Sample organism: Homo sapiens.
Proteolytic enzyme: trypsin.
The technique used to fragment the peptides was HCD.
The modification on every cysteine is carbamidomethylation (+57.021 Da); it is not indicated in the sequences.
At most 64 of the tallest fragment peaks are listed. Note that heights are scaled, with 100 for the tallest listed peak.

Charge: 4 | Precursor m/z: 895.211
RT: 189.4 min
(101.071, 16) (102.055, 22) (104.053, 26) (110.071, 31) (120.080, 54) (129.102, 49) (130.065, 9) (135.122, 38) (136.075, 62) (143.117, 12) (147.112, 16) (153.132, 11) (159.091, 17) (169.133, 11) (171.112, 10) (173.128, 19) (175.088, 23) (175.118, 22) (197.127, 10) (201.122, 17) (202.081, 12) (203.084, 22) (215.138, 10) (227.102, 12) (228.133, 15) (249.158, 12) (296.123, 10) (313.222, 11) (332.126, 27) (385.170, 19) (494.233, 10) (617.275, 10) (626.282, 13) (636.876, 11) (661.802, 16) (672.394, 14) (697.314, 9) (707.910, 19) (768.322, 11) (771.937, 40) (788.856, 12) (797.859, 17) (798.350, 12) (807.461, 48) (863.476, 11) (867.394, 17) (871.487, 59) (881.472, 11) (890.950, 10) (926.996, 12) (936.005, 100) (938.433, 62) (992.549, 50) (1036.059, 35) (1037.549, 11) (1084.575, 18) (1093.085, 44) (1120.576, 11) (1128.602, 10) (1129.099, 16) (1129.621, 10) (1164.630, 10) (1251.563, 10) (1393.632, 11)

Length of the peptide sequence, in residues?
The peptide is 34 residues long.

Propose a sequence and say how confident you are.
1) MAEIGEHVAPSEAANSLEQAQAAAERLGYPVLVR, confident

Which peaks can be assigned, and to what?
936.005 y17++, 938.433 b9+, 136.075 imm(Y), 871.487 y16++, 992.549 y18++, 807.461 y15++, 1093.085 y20++, 771.937 y14++, 1036.059 y19++, 110.071 imm(H), 332.126 b3+, 104.053 imm(M), 175.088 a2+, 102.055 imm(E), 175.118 y1+, 203.084 b2+, 173.128 SL-CO internal, 707.910 y13++, 385.170 APSE internal, 1084.575 y20-NH3++, 867.394 b8+, 797.859 b16++, 201.122 SL internal, 1129.099 y21++ isotope, 101.071 imm(Q), 661.802 b13++, 672.394 y12++, 626.282 b12++, 926.996 y17-H2O++, 788.856 b16-H2O++, 143.117 IG-CO internal, 202.081 NS internal, 1393.632 b14+, 636.876 y11++, 169.133 PV-CO internal, 768.322 b7+, 1128.602 y21++, 171.112 IG internal, 197.127 PV internal, 1251.563 b12+, 890.950 prec-NH3++++, 617.275 b12-H2O++, 697.314 b14++